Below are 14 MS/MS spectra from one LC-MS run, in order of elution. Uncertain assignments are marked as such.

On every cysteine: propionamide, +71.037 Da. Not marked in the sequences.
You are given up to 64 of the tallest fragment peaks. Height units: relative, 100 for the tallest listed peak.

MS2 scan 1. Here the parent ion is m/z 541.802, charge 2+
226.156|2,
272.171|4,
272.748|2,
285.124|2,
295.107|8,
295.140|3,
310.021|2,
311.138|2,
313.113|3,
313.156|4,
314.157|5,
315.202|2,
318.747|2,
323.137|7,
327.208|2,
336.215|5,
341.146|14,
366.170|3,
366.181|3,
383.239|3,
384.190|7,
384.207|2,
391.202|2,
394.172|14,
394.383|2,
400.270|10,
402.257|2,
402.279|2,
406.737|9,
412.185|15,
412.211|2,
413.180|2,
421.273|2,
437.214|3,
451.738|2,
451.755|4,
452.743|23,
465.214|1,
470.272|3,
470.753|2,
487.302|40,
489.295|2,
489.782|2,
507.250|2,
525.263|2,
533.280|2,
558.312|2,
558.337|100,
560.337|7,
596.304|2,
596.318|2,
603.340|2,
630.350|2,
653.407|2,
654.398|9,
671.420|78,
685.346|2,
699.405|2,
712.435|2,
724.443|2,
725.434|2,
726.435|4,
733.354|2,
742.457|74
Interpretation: D(-h2o)GSVAIASKPR (45%); else DGS(-h2o)VAIASKPR (40%)
Same sequence; the site is what is uncertain.
Fragment annotation for the first candidate: 558.337: y5, 671.420: y6, 742.457: y7, 487.302: y4, 412.185: b5, 394.172: b5-H2O, 341.146: b4, 400.270: y3, 654.398: y6-NH3, 384.190: a5, 323.137: b4-H2O, 336.215: y6^2, 272.171: y2, 470.272: y4-NH3, 383.239: y3-NH3, 533.280: prec-NH3^2, 724.443: y7-H2O, 653.407: y6-H2O, 725.434: y7-NH3, 525.263: b6, 596.304: b7, 507.250: b6-H2O, 327.208: y6-H2O^2, 226.156: int KP, 421.273: y8^2

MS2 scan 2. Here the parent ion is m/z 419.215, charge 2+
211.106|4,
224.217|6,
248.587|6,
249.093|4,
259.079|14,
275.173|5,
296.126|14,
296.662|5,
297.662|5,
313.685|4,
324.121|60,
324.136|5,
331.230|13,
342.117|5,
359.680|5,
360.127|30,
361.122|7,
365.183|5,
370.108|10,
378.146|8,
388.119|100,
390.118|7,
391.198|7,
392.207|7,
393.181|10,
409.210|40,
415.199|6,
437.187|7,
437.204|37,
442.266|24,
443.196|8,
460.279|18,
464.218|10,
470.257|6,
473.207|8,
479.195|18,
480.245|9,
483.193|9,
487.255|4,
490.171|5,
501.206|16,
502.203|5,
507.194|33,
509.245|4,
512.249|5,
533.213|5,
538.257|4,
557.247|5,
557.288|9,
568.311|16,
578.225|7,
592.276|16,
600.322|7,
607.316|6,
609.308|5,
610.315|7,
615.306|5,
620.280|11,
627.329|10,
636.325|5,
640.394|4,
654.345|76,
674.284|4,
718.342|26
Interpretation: FT(-h2o)M(ox)ELAK (40%)
Fragment annotation: 507.194: b4, 442.266: y4-H2O, 460.279: y4, 479.195: a4, 620.280: b5, 378.146: b3, 443.196: b4-CH4SO, 607.316: y5

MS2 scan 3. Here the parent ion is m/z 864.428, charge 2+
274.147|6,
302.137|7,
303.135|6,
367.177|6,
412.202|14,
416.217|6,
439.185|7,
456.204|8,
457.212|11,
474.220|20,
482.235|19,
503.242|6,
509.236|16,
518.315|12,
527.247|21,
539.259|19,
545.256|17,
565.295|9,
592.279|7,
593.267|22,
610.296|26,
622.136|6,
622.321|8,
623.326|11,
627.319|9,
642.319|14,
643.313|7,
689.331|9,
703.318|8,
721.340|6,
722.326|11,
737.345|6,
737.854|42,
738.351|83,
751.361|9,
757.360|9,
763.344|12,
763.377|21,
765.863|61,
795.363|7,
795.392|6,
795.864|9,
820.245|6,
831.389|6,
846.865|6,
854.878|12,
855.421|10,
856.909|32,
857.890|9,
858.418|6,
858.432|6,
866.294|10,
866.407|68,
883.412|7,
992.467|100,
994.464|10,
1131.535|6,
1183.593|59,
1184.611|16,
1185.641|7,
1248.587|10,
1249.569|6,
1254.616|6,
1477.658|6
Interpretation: TTAEAAPATGSKPDEPGK (75%)
Fragment annotation: 1183.593: b13, 527.247: b6-H2O, 763.377: y16^2, 474.220: b5, 545.256: b6, 855.421: prec-H2O^2, 456.204: b5-H2O

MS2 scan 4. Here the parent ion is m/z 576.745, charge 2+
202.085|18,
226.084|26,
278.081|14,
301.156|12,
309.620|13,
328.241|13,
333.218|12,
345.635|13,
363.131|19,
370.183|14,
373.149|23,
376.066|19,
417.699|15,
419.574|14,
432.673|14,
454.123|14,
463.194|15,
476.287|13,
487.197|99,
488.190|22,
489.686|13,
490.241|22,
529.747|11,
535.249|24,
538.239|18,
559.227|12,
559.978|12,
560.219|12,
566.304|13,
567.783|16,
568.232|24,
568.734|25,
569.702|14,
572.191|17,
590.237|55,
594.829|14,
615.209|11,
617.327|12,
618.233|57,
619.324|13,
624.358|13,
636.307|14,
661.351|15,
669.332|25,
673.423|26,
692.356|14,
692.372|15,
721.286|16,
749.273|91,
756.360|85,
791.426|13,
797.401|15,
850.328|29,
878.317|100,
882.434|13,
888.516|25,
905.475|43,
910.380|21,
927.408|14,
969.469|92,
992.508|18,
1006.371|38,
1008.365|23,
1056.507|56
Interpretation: no confident match

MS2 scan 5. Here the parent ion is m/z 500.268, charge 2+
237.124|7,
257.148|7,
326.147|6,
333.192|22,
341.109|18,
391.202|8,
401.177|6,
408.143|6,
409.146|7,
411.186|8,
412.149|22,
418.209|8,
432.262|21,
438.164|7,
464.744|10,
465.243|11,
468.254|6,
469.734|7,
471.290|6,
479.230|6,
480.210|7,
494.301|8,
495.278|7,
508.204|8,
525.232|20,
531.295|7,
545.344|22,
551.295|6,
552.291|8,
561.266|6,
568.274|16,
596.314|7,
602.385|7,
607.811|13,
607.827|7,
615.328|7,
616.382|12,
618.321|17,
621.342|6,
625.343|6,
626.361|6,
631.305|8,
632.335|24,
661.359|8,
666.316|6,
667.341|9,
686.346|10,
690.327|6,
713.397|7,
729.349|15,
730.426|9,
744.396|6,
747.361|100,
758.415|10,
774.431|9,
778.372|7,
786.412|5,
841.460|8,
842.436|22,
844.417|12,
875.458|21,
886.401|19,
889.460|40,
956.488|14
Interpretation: AS(-h2o)ENAIVWK (70%); else ASE(-h2o)NAIVWK (20%)
Same sequence; the site is what is uncertain.
Fragment annotation for the first candidate: 545.344: y4, 842.436: y7-NH3, 333.192: y2, 432.262: y3, 568.274: b6, 616.382: y5, 465.243: y8^2 M+1, 464.744: y8^2, 730.426: y6, 667.341: b7, 841.460: y7-H2O, 438.164: b5-NH3, 713.397: y6-NH3

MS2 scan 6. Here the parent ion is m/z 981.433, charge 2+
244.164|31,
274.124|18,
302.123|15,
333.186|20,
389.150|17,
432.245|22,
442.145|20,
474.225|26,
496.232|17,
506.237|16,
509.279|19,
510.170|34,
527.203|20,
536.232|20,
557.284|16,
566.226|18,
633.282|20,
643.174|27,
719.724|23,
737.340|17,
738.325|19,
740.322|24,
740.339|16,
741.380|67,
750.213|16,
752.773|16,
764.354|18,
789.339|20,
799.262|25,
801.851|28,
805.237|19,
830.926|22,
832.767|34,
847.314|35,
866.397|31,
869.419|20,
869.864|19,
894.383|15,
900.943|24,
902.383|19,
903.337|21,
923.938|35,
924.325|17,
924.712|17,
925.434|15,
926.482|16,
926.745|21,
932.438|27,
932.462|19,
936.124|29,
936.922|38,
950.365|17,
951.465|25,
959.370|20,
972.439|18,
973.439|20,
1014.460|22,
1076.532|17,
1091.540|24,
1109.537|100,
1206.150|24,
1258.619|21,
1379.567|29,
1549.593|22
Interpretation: M(ox)GPSSS(ph)PIPSPSPSPTDPK (40%); else M(ox)GPSS(ph)SPIPSPSPSPTDPK (5%); else MGP(ox)SSS(ph)PIPSPSPSPTDPK (5%)
Same sequence; the site is what is uncertain.
Fragment annotation for the first candidate: 1109.537: y11, 741.380: y7, 244.164: y2, 643.174: b6, 932.438: prec-H3PO4^2, 1091.540: y11-H2O, 972.439: prec-H2O^2, 274.124: a3, 389.150: b4, 950.365: b9, 557.284: y5

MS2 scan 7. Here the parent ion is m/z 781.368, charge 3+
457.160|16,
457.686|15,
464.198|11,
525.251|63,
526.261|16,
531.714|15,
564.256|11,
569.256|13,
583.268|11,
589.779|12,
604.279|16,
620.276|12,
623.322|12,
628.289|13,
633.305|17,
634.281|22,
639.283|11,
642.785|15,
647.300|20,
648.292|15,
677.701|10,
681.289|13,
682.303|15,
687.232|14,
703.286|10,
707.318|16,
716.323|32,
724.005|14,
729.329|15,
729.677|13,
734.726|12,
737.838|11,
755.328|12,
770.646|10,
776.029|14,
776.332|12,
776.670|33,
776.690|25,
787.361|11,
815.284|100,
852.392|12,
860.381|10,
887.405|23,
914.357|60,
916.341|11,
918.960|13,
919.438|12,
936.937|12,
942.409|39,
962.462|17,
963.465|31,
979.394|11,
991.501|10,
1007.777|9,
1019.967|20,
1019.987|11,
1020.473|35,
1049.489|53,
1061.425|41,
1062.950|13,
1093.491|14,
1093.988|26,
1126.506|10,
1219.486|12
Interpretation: GVM(ox)DSGYRPNLSPEEAYDLGR (70%)
Fragment annotation: 525.251: y9^2, 1049.489: y9, 647.300: b12^2, 962.462: y17^2, 1093.491: b10, 918.960: y16^2, 623.322: y5, 1019.987: y18^2, 860.381: b16^2

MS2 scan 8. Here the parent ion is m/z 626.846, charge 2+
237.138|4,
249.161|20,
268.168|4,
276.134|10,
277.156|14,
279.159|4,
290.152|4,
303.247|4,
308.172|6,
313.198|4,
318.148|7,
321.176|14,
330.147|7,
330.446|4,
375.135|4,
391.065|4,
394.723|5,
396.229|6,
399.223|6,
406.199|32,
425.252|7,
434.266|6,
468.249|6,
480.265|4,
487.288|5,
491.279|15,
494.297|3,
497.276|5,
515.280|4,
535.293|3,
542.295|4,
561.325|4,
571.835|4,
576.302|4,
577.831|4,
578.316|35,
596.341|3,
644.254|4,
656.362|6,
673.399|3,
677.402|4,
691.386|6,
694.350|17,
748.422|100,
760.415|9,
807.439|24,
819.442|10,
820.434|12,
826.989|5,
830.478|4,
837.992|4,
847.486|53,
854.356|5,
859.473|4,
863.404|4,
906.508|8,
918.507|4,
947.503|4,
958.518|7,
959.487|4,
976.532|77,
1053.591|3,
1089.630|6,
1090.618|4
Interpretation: YLEVGLSGLSSK (99%)
Theoretical neutral mass: 1251.6711 Da | Cleavage: one end was not made by the enzyme
Fragment annotation: 748.422: y8, 976.532: y10, 847.486: y9, 578.316: y6, 406.199: b3, 249.161: a2, 491.279: y5, 321.176: y3, 277.156: b2, 958.518: y10-H2O, 434.266: y4, 691.386: y7, 399.223: int LEVG, 1089.630: y11, 830.478: y9-NH3, 959.487: y10-NH3, 480.265: y10-NH3^2, 673.399: y7-H2O

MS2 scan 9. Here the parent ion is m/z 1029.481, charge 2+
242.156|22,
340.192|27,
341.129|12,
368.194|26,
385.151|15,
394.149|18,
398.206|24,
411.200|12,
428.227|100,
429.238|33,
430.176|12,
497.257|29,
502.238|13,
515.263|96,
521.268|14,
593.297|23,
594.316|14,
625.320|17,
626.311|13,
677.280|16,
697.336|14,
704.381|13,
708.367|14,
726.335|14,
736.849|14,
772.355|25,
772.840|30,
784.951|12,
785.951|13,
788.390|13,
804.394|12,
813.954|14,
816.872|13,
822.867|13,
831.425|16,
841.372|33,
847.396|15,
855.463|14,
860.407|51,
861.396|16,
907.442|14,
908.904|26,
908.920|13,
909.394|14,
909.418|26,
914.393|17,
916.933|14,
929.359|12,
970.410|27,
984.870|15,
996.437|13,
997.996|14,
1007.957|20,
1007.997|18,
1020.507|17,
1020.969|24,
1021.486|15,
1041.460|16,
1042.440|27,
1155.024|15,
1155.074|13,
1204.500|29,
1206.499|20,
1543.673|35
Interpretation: IQWSPEIYAEDTGEYTR (99%)
Theoretical neutral mass: 2056.9378 Da | Cleavage: one end was not made by the enzyme
Fragment annotation: 428.227: b3, 515.263: b4, 1543.673: y13, 841.372: y7, 1204.500: y10, 497.257: b4-H2O, 970.410: y8, 908.904: y15^2, 772.355: y13^2, 1020.969: prec-NH3^2, 1041.460: y9, 726.335: y6, 411.200: b3-NH3

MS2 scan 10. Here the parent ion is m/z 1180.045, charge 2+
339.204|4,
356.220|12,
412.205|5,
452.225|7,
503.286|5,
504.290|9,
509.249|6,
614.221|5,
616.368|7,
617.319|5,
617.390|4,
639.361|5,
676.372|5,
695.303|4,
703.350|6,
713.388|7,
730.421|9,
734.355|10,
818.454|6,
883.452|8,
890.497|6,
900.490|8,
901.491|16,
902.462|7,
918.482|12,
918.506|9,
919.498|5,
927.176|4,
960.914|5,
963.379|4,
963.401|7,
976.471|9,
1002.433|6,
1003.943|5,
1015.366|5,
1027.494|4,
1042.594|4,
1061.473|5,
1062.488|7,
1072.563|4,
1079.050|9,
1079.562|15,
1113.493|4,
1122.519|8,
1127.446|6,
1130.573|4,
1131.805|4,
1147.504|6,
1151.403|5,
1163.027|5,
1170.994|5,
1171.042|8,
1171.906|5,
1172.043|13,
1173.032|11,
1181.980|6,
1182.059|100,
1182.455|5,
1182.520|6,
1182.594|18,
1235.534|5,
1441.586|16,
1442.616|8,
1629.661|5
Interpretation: IELFLNSTPGGGSGMGGSGMGGYGR (90%)
Theoretical neutral mass: 2358.0733 Da | Cleavage: one end was not made by the enzyme
Fragment annotation: 1441.586: y17, 918.482: b8, 356.220: b3, 730.421: b6, 900.490: b8-H2O, 1171.042: prec-H2O^2, 452.225: y4, 616.368: b5, 713.388: b6-NH3, 1002.433: y22^2, 509.249: y5, 890.497: a8, 503.286: b4, 1629.661: y19, 1072.563: b10

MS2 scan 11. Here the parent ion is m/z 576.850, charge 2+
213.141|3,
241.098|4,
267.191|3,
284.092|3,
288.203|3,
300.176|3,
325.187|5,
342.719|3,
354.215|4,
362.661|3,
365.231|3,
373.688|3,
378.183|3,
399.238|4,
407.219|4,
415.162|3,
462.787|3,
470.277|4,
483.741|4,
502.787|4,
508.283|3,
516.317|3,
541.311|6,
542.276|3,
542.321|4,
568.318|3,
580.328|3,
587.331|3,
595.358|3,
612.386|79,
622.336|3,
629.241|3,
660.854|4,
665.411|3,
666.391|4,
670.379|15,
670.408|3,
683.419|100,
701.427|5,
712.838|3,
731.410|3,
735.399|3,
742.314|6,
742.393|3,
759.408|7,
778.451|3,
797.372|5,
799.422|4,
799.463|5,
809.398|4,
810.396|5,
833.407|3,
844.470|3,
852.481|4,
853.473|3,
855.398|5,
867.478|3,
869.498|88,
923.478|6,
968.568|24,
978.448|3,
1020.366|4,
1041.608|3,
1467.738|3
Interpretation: AIVWAPNLLR (90%); else ALVWAPNLLR (10%)
The I/L forms fit the peaks equally well.
Theoretical neutral mass: 1151.6815 Da | Cleavage: one end was not made by the enzyme
Fragment annotation for the first candidate: 683.419: y6, 869.498: y7, 612.386: y5, 968.568: y8, 541.311: b5, 325.187: int PNL, 470.277: b4, 399.238: int IVW, 852.481: y7-NH3, 666.391: y6-NH3, 595.358: y5-NH3, 288.203: y2

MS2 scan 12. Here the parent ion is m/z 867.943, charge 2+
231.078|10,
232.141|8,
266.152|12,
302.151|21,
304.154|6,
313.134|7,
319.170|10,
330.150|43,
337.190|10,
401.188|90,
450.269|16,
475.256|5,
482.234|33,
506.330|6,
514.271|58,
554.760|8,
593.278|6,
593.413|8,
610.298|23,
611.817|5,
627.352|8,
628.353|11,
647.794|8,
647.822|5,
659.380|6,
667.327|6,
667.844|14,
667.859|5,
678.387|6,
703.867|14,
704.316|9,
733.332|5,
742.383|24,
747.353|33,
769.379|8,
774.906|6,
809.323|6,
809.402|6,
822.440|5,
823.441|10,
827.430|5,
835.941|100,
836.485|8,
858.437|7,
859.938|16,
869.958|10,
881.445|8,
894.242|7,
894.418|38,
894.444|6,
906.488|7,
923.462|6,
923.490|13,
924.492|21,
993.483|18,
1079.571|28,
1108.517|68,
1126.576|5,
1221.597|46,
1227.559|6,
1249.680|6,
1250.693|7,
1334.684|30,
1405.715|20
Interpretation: (fo)-AMVALIDVFHQYSGR (90%)
Theoretical neutral mass: 1733.8559 Da
Fragment annotation: 401.188: b4, 1108.517: y9, 514.271: b5, 1221.597: y10, 330.150: b3, 894.418: y7, 747.353: y6, 482.234: y4, 1334.684: y11, 742.383: b7, 610.298: y5, 302.151: a3, 1405.715: y12, 993.483: y8, 667.844: y11^2, 319.170: y3, 823.441: b8-H2O, 231.078: b2, 627.352: b6, 554.760: y9^2, 232.141: y2, 593.278: y5-NH3, 809.402: y14-H2O^2, 475.256: int IDVF

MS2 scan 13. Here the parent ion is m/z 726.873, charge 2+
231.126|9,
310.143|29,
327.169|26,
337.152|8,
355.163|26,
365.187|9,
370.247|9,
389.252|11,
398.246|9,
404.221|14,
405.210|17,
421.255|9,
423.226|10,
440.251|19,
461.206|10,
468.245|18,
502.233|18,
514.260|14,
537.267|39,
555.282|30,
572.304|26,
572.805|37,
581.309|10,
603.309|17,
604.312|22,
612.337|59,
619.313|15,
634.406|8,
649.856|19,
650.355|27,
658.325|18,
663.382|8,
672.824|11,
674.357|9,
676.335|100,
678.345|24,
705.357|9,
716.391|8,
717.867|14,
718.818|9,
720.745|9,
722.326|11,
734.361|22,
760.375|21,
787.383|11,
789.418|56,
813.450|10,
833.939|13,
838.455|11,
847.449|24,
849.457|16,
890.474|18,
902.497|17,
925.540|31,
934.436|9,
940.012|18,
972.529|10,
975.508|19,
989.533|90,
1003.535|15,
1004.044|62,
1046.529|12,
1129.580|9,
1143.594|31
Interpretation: PPDPAQLTEDITR (99%)
Theoretical neutral mass: 1451.7256 Da | Cleavage: one end was not made by the enzyme
Fragment annotation: 1143.594: y10, 310.143: b3, 572.304: y10^2, 847.449: y7, 678.345: y12^2, 734.361: y6, 975.508: y8, 717.867: prec-H2O^2, 1046.529: y9, 389.252: y3

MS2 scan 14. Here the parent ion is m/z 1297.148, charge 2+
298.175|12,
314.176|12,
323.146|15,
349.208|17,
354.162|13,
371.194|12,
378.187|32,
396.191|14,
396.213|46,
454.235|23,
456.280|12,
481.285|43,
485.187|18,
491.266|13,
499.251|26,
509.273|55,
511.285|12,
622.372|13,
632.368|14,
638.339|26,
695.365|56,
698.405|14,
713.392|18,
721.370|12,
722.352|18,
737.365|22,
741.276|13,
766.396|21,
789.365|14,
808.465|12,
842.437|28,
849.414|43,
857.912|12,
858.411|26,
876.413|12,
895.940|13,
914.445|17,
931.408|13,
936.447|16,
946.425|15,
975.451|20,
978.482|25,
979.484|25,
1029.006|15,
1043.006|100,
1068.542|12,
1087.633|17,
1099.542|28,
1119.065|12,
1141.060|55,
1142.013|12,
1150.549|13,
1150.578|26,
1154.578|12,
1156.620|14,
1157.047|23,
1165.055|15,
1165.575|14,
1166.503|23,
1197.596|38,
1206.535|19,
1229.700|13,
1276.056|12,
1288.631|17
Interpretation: FTFIPDQSFDQLFQLQEITLY (90%)
Theoretical neutral mass: 2592.2788 Da | Cleavage: one end was not made by the enzyme
Fragment annotation: 509.273: b4, 396.213: y3, 849.414: b7, 638.339: y5, 499.251: int QLQE, 766.396: y6, 1288.631: prec-NH3^2, 936.447: b8, 396.191: b3, 491.266: b4-H2O, 371.194: int LQE

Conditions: Sample: Homo sapiens. Sample details: material: cerebral cortex; clinical group: chronic traumatic encephalopathy; extract: sarkosyl-insoluble fraction. Protease used: trypsin. Measurements were performed with timsTOF Pro as the instrument.